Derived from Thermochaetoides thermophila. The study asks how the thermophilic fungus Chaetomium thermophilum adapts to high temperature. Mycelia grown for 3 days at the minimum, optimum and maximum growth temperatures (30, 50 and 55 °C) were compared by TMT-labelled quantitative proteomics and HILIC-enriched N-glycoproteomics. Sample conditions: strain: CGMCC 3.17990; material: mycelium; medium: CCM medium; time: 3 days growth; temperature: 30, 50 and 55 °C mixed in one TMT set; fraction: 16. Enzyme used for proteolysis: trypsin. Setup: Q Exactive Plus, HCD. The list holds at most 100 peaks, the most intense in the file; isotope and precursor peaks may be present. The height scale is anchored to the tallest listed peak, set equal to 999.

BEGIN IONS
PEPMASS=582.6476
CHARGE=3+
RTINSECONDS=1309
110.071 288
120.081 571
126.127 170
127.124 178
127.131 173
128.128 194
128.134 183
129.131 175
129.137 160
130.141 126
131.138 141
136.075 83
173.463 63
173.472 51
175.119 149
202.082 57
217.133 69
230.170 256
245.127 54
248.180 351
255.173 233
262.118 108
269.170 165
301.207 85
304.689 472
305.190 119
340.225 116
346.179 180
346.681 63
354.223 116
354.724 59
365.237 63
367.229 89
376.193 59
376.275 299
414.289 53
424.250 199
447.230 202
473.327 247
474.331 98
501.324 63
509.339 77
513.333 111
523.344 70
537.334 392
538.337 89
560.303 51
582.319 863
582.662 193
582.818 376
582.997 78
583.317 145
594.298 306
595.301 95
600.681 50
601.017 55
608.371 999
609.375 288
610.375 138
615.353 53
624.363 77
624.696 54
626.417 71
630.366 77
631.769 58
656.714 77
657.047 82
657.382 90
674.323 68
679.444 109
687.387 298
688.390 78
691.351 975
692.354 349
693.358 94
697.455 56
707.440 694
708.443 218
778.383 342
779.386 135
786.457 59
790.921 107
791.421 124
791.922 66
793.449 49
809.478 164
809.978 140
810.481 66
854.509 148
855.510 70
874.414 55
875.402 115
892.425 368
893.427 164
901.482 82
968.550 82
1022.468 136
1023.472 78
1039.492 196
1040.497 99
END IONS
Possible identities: {"(+229.16)-HGIAVFNSPFANSR": "high, 99%"}
Modified residues: a TMT 6/10/11-plex tag on the N-terminus | Elemental formula: C76[13C]4H121N22[15N]O21 | Theoretical neutral mass: 1744.9212 Da | Precursor error: -0.1 ppm | Source protein: 2-oxoglutarate reductase (CTHT_0028080, G0S7G7) | Position in protein: 151-164 | Protein's organism: Chaetomium thermophilum | Order taken from the database: N12-S13
Matched peaks: y1 175.119, y3 376.193, y4 447.230, y5 594.298, y6 691.351, y6^2+ 346.179, y7 778.383, y8 892.425, y9 1039.492, b1 367.229, b2 424.250, b3 537.334, b3^2+ 269.170, b4 608.371, b4^2+ 304.689, b5 707.440, b5^2+ 354.223, b6 854.509, b7 968.550, y2-NH3 245.127, y6-NH3 674.323, y8-H2O 874.414, y8-NH3 875.402, y9-NH3 1022.468, a3 509.339, a5 679.444, NS internal 202.082, FN internal 262.118, immonium H 110.071, immonium F 120.081, tag ion 230.170, reporter 126.127, reporter 127.124, reporter 127.131, reporter 128.128, reporter 128.134, reporter 129.131, reporter 129.137, reporter 130.141, reporter 131.138, b4^2+ isotope 305.190, y6^2+ isotope 346.681, b5^2+ isotope 354.724, b3 isotope 538.337, y5 isotope 595.301, b4 isotope 609.375, b4 2nd isotope 610.375, y6 isotope 692.354, y6 2nd isotope 693.358, b5 isotope 708.443, y7 isotope 779.386, b6 isotope 855.510, y8 isotope 893.427, y9-NH3 isotope 1023.472, y9 isotope 1040.497